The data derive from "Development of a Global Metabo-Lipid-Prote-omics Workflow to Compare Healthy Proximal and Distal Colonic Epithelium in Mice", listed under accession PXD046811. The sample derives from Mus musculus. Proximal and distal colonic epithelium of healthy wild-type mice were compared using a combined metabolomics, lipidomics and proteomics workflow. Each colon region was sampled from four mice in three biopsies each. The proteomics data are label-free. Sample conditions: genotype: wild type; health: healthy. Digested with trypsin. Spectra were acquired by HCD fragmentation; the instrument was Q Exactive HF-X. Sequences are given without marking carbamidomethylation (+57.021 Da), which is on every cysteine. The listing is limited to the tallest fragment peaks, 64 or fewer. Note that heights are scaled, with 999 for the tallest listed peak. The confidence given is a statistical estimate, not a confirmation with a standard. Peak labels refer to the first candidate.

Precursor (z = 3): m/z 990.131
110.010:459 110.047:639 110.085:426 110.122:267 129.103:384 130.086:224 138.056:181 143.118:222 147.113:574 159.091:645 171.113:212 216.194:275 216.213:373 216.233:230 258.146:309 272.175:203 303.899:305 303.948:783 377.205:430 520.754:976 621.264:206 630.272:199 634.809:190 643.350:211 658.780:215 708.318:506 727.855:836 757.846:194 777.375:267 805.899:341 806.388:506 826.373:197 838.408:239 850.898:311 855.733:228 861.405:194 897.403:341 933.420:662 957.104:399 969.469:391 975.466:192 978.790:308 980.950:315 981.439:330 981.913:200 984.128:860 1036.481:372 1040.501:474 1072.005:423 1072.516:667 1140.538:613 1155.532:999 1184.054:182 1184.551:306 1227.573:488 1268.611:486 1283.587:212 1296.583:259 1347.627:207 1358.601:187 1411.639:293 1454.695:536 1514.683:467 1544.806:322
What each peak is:
mz,ion
147.11,y1
377.21,y3
969.47,y8
1040.50,y9
520.75,y9^2
1155.53,y10
1268.61,y11
634.81,y11^2
1454.70,y12
727.86,y12^2
777.38,y13^2
805.90,y14^2
1036.48,y18^2
1072.01,y19^2
1140.54,y20^2
1184.05,y21^2
1227.57,y22^2
957.10,y26^3
171.11,b2
258.15,b3
826.37,b8
897.40,b9
630.27,b12^2
1358.60,b13
708.32,b14^2
1514.68,b15
757.85,b15^2
850.90,b16^2
1296.58,b24^2
1411.64,b26^2
129.10,y1-H2O
130.09,y1-NH3
1347.63,y24-NH3^2
981.44,b10-NH3
621.26,b12-H2O^2
143.12,a2
984.13,precursor-H2O^3
159.09,immonium W
1072.52,y19^2 isotope
1184.55,y21^2 isotope
Best match: VASEQSSHATCTVGVWIDAGSRYETEK (confidence 99%)
PTMs: only the fixed ones
Calculated mass: 2967.3669 Da
Explained intensity: 68%
Cleavages seen: 18 of 26
Source protein: Cytochrome b-c1 complex subunit 1, mitochondrial (Uqcrc1, Q9CZ13)
Position in protein: 59-85
Precursor neutral mass: 2967.371 Da
Residues the ladder does not order: E4-Q5, T10-T12, G20-E24, T25-E26